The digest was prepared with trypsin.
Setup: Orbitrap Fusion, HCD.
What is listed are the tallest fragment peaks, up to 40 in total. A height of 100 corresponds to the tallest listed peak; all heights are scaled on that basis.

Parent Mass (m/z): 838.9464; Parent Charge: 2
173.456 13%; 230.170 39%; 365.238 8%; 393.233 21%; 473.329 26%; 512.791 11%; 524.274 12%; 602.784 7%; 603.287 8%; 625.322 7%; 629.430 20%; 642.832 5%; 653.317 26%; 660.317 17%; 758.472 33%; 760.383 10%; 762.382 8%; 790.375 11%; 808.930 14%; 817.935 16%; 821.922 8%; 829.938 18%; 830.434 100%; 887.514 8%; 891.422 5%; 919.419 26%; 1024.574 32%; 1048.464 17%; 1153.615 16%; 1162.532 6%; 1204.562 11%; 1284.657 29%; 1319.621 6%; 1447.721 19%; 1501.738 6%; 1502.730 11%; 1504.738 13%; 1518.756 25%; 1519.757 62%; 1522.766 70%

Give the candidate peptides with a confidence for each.
(+229.16)-YMEHEERPK(+229.16) [very high]

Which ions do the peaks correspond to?
y2	473.329
y3	629.430
y4	758.472
y5	887.514
y6	1024.574
y6++	512.791
y7	1153.615
y8	1284.657
y8++	642.832
b1	393.233
b2	524.274
b3	653.317
b4	790.375
b5	919.419
b6	1048.464
b7	1204.562
b7++	602.784
a1	365.238
a3	625.322
a4	762.382
a5	891.422
prec-H2O++	829.938
prec-NH3++	830.434
tag ion	230.170
b7++ isotope	603.287